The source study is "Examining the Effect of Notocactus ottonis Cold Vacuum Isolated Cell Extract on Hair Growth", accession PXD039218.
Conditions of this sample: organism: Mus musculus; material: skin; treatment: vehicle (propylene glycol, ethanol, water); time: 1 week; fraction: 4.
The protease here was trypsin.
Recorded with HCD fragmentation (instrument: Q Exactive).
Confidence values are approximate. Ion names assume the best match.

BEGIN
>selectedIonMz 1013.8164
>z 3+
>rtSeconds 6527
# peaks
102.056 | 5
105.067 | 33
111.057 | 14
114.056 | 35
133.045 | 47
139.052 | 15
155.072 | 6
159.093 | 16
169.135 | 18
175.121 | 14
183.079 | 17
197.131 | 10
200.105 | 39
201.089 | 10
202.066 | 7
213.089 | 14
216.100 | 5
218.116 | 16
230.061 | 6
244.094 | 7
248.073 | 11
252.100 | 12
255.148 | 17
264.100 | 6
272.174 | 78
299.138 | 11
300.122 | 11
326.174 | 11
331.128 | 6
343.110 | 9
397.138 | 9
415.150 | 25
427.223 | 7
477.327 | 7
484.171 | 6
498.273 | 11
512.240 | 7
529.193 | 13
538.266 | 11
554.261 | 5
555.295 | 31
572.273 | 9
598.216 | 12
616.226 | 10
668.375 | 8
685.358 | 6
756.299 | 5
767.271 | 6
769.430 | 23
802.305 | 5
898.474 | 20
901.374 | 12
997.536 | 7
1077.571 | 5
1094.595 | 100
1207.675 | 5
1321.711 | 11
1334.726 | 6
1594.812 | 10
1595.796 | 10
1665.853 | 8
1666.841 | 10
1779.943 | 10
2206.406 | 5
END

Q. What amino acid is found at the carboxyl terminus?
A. Arginine, symbol R.

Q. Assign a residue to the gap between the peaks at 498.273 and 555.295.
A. The residue matching the gap of 57.022 is glycine (G), residue mass 57.021.

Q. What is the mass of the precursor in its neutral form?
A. Computed: 3038.427 Da. Method: (m/z − 1.00728) × 3.

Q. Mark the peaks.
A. y1 +R = 175.121; y2 +P = 272.174; y4 +PE = 498.273; y5 +G = 555.295; y6 +L = 668.375; y7 +T = 769.430; y8 +E = 898.474; y9 +V = 997.536; y10 +P = 1094.595; y11 +L = 1207.675; y12 +N = 1321.711; y15 +GSE = 1594.812; y16 +A = 1665.853; b1 +[Acetyl]-A = 114.056; b2 +S = 201.089; y2-NH3 = 255.148; y5-NH3 = 538.266; y6-NH3^2+ = 326.174; y10-NH3 = 1077.571; b2-H2O = 183.079; b3-H2O = 343.110; int. PV-CO = 169.135; int. PV = 197.131; int. PD = 213.089; int. AGS = 216.100; int. SC[Carbamidomethyl]-H2O = 230.061; int. EN = 244.094; int. SC[Carbamidomethyl] = 248.073; int. PDS = 300.122; int. SEN = 331.128; int. PDSD = 415.150; int. PVET = 427.223; int. PDSDN = 529.193; int. PDSDNS = 616.226; imm E = 102.056; imm C(cam) = 133.045; imm W = 159.093

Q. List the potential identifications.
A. [Acetyl]-ASC[Carbamidomethyl]PDSDNSWVLAGSENLPVETLGPEPR, probability 99%

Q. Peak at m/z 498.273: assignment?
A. At m/z 498.273: y4, corresponding to the last 4 residues (PEPR), charge 1+.

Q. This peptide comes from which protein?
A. Pre-B-cell leukemia transcription factor-interacting protein 1 (Pbxip1, Q3TVI8, Mus musculus), residues 2 to 29.